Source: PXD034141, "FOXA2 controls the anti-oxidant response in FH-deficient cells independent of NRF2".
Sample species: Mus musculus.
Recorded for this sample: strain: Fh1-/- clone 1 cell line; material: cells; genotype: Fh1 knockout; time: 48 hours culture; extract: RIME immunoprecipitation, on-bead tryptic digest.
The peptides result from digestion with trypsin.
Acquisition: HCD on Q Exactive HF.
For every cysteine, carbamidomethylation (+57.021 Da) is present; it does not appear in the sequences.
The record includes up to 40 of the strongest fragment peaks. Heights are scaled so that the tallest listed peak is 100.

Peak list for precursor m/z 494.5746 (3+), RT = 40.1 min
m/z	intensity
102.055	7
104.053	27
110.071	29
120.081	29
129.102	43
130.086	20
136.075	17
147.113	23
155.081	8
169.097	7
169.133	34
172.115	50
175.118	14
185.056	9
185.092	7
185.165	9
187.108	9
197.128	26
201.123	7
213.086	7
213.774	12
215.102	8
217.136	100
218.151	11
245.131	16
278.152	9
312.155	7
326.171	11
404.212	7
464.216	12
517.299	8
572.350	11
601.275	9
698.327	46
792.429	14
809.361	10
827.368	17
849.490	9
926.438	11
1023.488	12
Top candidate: MIVDPVEPHGEMK (99%)
PTMs: none
Chemical formula: C64H104N16O20S2
Theoretical neutral mass: 1480.7054 Da
Mass error: -2.3 ppm
Matched intensity: 69%
Bond coverage: 9 of 12
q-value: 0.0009
Source protein: Transcription intermediary factor 1-beta (Trim28, Q62318)
Precursor neutral mass: 1480.702 Da
Order not fixed by the main ion series: M1-I2, V3-D4, G10-E11
Fragment assignments: 102.055 is immonium E, 104.053 is immonium M, 110.071 is immonium H, 129.102 is y1-H2O, 130.086 is y1-NH3, 147.113 is y1, 169.133 is internal-PV-CO, 185.092 is internal-DP-CO, 187.108 is internal-VD-CO, 197.128 is internal-PV, 213.086 is internal-DP, 215.102 is internal-VD, 217.136 is a2, 245.131 is b2, 278.152 is y2, 312.155 is internal-VDP, 326.171 is internal-PVE, 464.216 is y4, 601.275 is y5, 698.327 is y6, 809.361 is y7-H2O, 827.368 is y7, 926.438 is y8, 1023.488 is y9